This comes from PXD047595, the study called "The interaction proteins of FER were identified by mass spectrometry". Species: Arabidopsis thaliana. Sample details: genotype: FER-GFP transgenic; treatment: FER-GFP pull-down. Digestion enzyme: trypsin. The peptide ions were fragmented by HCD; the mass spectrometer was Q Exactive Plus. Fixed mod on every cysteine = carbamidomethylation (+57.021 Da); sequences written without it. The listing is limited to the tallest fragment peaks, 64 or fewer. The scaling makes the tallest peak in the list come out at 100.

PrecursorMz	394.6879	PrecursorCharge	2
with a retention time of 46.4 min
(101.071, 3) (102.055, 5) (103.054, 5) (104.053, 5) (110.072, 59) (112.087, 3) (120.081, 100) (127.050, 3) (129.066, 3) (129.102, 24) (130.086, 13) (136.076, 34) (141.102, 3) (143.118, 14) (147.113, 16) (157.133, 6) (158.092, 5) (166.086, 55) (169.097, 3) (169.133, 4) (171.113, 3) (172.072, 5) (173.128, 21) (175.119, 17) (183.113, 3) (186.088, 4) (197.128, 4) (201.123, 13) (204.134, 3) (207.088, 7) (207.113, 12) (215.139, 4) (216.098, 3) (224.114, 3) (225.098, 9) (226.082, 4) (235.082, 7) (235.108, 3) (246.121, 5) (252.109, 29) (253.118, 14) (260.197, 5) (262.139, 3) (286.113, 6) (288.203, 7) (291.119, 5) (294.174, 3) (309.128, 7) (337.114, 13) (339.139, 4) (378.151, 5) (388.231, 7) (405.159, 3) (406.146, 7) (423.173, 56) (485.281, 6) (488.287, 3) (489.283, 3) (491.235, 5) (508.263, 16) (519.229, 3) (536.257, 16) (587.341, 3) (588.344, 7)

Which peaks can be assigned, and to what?
| m/z | ion |
|---|---|
| 166.086 | y1 +F |
| 253.118 | y2 +S |
| 252.109 | b2 +HN |
| 309.128 | b3 +G |
| 423.173 | b4 +N |
| 536.257 | b5 +I |
| 235.108 | y2-H2O |
| 235.082 | b2-NH3 |
| 291.119 | b3-H2O |
| 405.159 | b4-H2O |
| 406.146 | b4-NH3 |
| 519.229 | b5-NH3 |
| 224.114 | a2 |
| 508.263 | a5 |
| 172.072 | int(NG) |
| 173.128 | int(IS-CO) |
| 183.113 | int(IS-H2O) |
| 201.123 | int(IS) |
| 286.113 | int(NGN) |
| 110.072 | imm H |
| 120.081 | imm F |

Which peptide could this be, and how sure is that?
HNGNISF
Reliability: fairly high
Next best: nothing close

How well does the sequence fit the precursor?
The theoretical m/z is 394.6879, which gives an error of -0.1 ppm.